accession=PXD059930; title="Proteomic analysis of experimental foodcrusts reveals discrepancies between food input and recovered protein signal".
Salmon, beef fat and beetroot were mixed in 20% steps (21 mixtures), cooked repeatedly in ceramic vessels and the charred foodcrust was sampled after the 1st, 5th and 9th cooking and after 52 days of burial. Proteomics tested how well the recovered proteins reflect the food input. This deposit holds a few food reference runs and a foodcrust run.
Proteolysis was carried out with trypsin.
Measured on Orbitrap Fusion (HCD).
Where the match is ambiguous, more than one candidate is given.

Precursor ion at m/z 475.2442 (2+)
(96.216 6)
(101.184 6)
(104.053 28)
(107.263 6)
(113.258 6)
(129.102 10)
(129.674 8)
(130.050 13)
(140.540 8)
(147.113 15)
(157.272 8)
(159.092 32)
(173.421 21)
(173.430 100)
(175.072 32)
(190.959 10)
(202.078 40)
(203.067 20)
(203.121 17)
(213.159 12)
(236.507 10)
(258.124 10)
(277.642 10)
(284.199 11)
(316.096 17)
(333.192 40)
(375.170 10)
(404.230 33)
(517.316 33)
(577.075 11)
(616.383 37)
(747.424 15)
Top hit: DSMVLAWK [confident, 99%]
Mods: none; Explained intensity: 54%; Cleavages seen: 6 of 7; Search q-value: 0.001
Ion assignments:
147.113 y1
333.192 y2
404.230 y3
517.316 y4
616.383 y5
747.424 y6
203.067 b2
129.102 y1-H2O
316.096 b3-H2O
175.072 a2
213.159 internal-VL
258.124 internal-AW
284.199 internal-VLA
104.053 imm. M
159.092 imm. W